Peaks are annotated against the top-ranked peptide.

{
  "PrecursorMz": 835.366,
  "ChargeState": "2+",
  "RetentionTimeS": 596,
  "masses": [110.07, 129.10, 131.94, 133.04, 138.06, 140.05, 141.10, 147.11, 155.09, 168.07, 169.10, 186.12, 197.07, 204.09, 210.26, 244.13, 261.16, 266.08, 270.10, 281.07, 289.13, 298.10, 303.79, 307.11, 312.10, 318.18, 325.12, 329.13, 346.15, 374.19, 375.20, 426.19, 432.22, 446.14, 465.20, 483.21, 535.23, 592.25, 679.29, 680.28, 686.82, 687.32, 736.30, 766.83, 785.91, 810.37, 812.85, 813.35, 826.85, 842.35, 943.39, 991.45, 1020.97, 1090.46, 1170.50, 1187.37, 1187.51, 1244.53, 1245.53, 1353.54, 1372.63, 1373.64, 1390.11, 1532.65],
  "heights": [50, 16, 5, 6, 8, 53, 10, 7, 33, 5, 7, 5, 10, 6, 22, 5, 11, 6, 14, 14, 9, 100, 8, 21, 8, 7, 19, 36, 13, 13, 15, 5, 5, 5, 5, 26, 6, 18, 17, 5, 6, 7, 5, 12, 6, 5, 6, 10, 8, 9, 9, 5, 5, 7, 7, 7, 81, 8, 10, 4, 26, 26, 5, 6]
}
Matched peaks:
147.11  y1
261.16  y2
318.18  y3
375.20  y4
535.23  y5
592.25  y6
679.29  y7
842.35  y8
943.39  y9
1090.46  y10
1187.51  y11
1372.63  y12
686.82  y12++
1532.65  y13
766.83  y13++
298.10  b2
483.21  b3
991.45  b7
129.10  y1-H2O
244.13  y2-NH3
1170.50  y11-NH3
465.20  b3-H2O
810.37  b6-H2O
270.10  a2
826.85  p-NH3++
346.15  int. C(+57.02)K(+57.02)
110.07  immonium H
133.04  immonium C(cam)
687.32  y12++ M+1
1373.64  y12 M+1
Assignment: HC(+57.02)K(+57.02)PFTYSGC(+57.02)GGNK, 75% or something else, 25%

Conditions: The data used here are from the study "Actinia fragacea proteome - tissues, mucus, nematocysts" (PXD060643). The analysed material came from Actinia fragacea. Sample details: extract: SDT buffer protein extract, trypsin digest. Proteins were subjected to digestion with trypsin. Run on Q Exactive HF, fragmented with HCD.